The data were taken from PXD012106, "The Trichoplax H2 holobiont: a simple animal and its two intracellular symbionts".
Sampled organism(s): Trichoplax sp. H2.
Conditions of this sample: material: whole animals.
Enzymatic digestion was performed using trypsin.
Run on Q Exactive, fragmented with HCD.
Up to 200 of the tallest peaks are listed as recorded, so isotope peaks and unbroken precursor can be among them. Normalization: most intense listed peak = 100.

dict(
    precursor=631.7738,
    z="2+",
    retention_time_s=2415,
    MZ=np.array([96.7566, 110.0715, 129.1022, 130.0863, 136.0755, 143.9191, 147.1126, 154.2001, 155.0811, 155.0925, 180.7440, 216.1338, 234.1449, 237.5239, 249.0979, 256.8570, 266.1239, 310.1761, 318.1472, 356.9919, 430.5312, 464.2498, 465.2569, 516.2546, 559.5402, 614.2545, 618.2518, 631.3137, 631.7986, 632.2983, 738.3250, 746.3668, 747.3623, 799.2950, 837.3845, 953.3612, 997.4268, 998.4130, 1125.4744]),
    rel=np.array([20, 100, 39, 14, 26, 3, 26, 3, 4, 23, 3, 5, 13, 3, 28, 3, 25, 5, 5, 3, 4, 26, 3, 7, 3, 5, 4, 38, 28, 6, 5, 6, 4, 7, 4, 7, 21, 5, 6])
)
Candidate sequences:
1. HQC[Carbamidomethyl]VC[Carbamidomethyl]NPGYK - 99%
Modified residues: carbamidomethylation on C3 and carbamidomethylation on C5 | Chemical formula: C52H79N17O16S2 | Monoisotopic mass: 1261.5332 Da | Share of listed intensity explained: 64% | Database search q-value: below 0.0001 | Source protein: EGF-like domain-containing protein (TRIADDRAFT_5635, B3RZG0) | Location: 169-178
Ions assigned:
m/z 110.0715: H immonium
m/z 129.1022: y1-H2O
m/z 249.0979: b2-NH3
m/z 147.1126: y1
m/z 464.2498: y4
m/z 136.0755: Y immonium
m/z 266.1239: b2
m/z 997.4268: y8
m/z 130.0863: y1-NH3
m/z 953.3612: b8
m/z 799.2950: b6
m/z 1125.4744: y9
m/z 738.3250: y6
m/z 310.1761: y2
m/z 837.3845: y7
m/z 155.0811: PG internal
m/z 465.2569: y4 iso1